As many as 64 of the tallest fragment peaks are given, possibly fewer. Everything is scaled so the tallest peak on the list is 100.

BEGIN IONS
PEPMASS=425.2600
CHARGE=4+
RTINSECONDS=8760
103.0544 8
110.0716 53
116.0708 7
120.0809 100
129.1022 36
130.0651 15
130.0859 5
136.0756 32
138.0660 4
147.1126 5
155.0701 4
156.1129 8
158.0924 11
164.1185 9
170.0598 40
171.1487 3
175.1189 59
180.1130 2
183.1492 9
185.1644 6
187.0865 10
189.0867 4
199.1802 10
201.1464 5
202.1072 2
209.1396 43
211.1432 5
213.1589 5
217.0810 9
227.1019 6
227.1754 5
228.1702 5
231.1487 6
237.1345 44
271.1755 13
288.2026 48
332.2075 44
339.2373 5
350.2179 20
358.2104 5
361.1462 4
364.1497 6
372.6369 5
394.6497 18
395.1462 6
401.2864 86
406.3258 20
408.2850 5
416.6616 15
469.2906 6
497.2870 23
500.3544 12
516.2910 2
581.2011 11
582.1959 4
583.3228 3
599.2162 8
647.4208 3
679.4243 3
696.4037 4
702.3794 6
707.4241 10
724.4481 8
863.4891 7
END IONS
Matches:
1. HVLFPLKSEFVILR (99%)
Calculated mass: 1697.0028 Da
Bond coverage: 10 of 13
Labelled peaks:
  110.0716 imm(H)
  120.0809 imm(F)
  158.0924 y1-NH3
  175.1189 y1
  183.1492 internal PL-CO
  185.1644 internal VL-CO
  189.0867 internal SE-CO
  199.1802 internal IL-CO
  201.1464 y3(2+)
  209.1396 a2
  211.1432 internal PL
  213.1589 internal VL
  217.0810 internal SE
  227.1754 internal IL
  237.1345 b2
  271.1755 y2-NH3
  288.2026 y2
  332.2075 b3-H2O
  339.2373 internal PLK
  350.2179 b3
  358.2104 internal LFP
  364.1497 internal SEF
  401.2864 y3
  469.2906 a4
  497.2870 b4
  500.3544 y4
  647.4208 y5
  679.4243 a6
  702.3794 internal PLKSEF
  707.4241 b6
  863.4891 y7

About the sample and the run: Sample species: Homo sapiens. Sample conditions: material: primary fibroblasts; treatment: untreated control; extract: cytoplasmic fraction; method: LC-MS/MS data-dependent, Q Exactive, label-free. enzyme=trypsin. Precursor fragmentation: HCD.